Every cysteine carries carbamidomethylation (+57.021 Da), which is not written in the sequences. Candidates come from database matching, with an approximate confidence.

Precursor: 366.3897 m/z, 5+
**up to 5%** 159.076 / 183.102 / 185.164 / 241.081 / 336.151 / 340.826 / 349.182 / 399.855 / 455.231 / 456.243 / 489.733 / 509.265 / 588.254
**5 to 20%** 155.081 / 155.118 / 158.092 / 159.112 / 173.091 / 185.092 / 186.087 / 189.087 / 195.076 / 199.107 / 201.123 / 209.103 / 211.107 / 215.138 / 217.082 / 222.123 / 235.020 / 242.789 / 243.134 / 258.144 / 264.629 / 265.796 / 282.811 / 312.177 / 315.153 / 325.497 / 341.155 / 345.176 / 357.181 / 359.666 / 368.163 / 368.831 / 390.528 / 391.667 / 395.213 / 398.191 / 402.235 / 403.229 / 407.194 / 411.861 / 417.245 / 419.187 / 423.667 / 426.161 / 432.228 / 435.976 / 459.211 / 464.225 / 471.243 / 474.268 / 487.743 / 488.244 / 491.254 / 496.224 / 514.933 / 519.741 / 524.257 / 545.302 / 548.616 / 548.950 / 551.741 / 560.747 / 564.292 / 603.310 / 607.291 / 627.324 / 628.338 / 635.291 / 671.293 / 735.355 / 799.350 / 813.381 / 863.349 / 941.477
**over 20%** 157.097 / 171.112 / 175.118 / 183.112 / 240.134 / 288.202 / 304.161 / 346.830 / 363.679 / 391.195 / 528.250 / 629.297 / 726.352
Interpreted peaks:
157.097  a(2)
158.092  y(1)-NH3
175.118  y(1)
185.092  b(2)
242.789  y(6)+++
258.144  a(3)
264.629  y(4)++
304.161  y(2)
315.153  y(5)++
345.176  int. SEK
363.679  y(6)++
391.195  y(3)
398.191  y(7)-H2O++
402.235  int. SVKS
407.194  y(7)++
471.243  y(8)++
491.254  y(13)+++
514.933  y(14)+++
528.250  y(4)
548.616  y(15)+++
548.950  y(15)+++ isotope
564.292  y(10)++
628.338  y(11)++
629.297  y(5)
726.352  y(6)
813.381  y(7)
941.477  y(8)
Sequences that fit: {"SPTASEKSVKSPTHSER": "high, 99%"}
Mods: none
Chemical formula: C75H126N24O29
Precursor error: -0.1 ppm
Intensity explained: 36%
Backbone bonds with an ion: 13 of 16
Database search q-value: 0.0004
Source protein: Neurofilament protein (NF220, Q25388)
Neutral mass: 1826.912 Da

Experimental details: Organisms in this study: Homo sapiens and Doryteuthis pealeii. Proteins were subjected to digestion with trypsin. Recorded with HCD fragmentation (instrument: Orbitrap Exploris 480).